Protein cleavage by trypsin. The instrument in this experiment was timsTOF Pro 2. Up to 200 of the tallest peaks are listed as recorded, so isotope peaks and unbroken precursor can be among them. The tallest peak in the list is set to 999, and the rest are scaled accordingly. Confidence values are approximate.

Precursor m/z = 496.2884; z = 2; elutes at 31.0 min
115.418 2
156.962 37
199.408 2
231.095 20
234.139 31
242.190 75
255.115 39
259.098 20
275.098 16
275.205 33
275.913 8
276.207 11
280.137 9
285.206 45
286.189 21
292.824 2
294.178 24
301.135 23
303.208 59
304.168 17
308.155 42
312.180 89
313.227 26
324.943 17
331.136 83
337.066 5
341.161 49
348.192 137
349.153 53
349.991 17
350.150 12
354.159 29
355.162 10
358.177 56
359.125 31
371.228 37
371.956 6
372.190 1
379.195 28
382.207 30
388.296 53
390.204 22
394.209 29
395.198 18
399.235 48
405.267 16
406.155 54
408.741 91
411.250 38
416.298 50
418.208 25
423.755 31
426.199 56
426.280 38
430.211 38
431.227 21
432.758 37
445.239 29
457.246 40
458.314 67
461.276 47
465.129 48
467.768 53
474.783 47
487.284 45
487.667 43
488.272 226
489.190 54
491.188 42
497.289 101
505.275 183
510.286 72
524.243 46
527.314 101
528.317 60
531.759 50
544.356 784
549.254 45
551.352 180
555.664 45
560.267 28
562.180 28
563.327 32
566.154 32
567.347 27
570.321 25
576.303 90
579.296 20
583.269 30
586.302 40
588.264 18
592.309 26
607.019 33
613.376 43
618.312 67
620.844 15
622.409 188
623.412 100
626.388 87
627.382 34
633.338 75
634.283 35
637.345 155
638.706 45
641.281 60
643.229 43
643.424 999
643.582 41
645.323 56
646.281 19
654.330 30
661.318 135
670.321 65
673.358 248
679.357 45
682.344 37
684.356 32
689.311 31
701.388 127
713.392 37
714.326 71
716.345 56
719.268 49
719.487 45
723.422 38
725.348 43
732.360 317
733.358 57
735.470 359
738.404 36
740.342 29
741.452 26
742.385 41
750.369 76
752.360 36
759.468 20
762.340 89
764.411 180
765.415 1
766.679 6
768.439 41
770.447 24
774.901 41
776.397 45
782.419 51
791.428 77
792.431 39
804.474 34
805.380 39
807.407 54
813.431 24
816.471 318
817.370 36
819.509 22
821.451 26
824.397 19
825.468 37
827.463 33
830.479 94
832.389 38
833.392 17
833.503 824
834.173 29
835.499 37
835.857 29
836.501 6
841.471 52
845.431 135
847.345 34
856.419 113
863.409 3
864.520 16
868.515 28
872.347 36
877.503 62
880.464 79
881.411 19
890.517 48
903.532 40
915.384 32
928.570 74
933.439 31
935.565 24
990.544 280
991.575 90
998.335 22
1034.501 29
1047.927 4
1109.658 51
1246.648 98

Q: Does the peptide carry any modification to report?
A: Affirmative: oxidation to kynurenine on W3.

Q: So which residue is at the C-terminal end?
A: R, that is, arginine.

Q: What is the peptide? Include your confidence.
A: GTW(kyn)VQLKR (prob. 0.90)

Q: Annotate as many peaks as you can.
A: 286.189 y2-NH3 | 303.208 y2 | 331.136 b3-H2O | 349.153 b3 | 408.741 y6-NH3^2 | 416.298 y3 | 418.208 internal W(kyn)VQ | 430.211 b4-H2O | 467.768 y7^2 | 487.284 precursor-H2O^2 | 544.356 y4 | 626.388 y5-NH3 | 643.424 y5 | 816.471 y6-NH3 | 833.503 y6

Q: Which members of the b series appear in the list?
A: b3.

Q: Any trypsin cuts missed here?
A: Yes: after K7 (1 in all).

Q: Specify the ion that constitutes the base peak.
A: For m/z 643.424, the assignment is y5: the last 5 residues (VQLKR), charge 1+.